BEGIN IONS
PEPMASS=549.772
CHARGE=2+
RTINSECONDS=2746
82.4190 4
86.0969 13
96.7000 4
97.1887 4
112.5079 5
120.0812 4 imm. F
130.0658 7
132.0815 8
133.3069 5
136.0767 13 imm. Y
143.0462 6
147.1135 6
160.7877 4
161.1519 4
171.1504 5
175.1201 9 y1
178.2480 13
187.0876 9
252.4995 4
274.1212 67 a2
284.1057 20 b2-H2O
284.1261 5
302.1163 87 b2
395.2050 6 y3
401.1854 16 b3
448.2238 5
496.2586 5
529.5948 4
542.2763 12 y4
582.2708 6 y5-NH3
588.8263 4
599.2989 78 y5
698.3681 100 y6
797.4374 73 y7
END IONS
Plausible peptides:
1) DWVVGFGYR - confident
Mods: none; Calculated monoisotopic mass: 1097.5294 Da; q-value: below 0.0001; Order not shown by the fragments: D1-W2, G7-Y8

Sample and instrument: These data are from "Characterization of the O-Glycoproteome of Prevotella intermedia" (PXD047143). Sampled organism(s): Prevotella intermedia ATCC 25611 = DSM 20706. Sample conditions: strain: ATCC 25611. Proteins were proteolysed with trypsin. Analysis was carried out on Orbitrap Fusion Lumos.